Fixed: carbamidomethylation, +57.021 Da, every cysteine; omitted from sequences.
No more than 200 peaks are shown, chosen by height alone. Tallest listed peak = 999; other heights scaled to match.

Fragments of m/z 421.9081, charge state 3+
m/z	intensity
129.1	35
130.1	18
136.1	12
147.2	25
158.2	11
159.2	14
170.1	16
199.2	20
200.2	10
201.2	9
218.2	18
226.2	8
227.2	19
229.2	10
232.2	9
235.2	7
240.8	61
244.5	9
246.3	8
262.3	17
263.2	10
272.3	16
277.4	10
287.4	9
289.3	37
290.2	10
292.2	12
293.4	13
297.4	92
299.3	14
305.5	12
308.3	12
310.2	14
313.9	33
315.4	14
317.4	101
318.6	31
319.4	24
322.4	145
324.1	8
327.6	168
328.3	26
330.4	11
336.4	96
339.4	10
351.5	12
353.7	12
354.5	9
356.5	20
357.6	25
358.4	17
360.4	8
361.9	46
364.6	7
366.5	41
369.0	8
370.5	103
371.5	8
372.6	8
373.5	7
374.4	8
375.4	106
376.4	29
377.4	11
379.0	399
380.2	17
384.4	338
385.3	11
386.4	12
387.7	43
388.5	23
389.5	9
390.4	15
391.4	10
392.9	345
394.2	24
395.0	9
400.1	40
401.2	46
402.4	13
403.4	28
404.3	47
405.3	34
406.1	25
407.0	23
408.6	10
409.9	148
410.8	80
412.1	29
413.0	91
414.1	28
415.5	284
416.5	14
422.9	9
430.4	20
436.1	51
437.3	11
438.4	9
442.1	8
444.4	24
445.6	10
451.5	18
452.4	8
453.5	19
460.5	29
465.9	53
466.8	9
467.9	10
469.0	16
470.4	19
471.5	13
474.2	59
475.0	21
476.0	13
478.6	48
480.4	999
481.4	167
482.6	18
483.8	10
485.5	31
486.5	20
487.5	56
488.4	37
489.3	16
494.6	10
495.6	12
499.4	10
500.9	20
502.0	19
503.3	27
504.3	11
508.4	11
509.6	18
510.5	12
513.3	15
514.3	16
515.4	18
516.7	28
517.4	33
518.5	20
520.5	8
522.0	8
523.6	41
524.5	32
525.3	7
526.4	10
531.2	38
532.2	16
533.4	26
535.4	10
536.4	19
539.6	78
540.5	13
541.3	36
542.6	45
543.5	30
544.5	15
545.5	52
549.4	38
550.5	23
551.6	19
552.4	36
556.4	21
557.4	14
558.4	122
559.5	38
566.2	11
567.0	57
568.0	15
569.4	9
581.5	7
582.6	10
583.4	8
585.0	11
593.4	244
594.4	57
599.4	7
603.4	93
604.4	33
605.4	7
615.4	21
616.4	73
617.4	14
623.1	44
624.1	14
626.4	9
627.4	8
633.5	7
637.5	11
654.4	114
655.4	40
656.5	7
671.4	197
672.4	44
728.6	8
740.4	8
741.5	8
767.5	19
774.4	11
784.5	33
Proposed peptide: WKENLLYVAK (confidence 0.99)
Modified residues: none | Mass error: +0.1 ppm | Cleavages seen: 5 of 9 | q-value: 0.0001 | Observed mass: 1262.702 Da | Order taken from the database: W1-N4, V8-A9
Identified fragments: 147.2 is y1 +K | 317.4 is y3 +VA | 480.4 is y4 +Y | 593.4 is y5 +L | 297.4 is y5^2+ | 558.4 is b4 | 671.4 is b5 +L | 336.4 is b5^2+ | 784.5 is b6 +L | 392.9 is b6^2+ | 654.4 is b5-NH3 | 481.4 is y4 isotope | 594.4 is y5 isotope | 655.4 is b5-NH3 isotope | 672.4 is b5 isotope

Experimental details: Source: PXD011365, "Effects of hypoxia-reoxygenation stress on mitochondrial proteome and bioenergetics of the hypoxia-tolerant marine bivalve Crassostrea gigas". Sample origin: Magallana gigas. The sample: material: gill mitochondria; extract: phosphoprotein-enriched mitochondrial proteins. Digestion of the proteins employed trypsin. Peptides were fragmented with CID. The fragment scans are low resolution (about ±0.5 m/z).